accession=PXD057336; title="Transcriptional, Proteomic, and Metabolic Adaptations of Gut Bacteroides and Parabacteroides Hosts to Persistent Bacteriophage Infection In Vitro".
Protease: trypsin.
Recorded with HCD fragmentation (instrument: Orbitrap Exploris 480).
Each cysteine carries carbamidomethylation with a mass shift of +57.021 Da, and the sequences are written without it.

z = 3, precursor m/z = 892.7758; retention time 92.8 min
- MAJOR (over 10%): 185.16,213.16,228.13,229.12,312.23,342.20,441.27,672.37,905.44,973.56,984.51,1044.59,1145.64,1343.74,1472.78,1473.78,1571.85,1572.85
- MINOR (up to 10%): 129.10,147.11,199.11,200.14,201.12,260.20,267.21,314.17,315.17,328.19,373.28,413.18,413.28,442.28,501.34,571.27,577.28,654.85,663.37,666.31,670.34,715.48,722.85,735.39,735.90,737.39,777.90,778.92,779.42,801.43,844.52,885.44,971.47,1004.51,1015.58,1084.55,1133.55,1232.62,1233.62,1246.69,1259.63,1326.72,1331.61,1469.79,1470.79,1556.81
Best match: IPEGVTVDYENNIVEVPATGVSDMK (good)
PTMs: none; Chemical formula: C116H186N28O42S; Precursor mass error: +2.1 ppm
Peak assignments: y1 147.11, y9 905.44, y10 1004.51, y11 1133.55, y12 1232.62, b12 1331.61, y1-H2O 129.10, y12 M+1 1233.62
Further peaks fit a co-eluting peptide: VIVEPTTAEETLQILK (2+), giving b2 213.16, y2 260.20, b3 312.23, y3 373.28, b4 441.27, y4 501.34, y8 973.56, y9 1044.59, y10 1145.64, y11 1246.69, y12 1343.74, y13 1472.78, y14 1571.85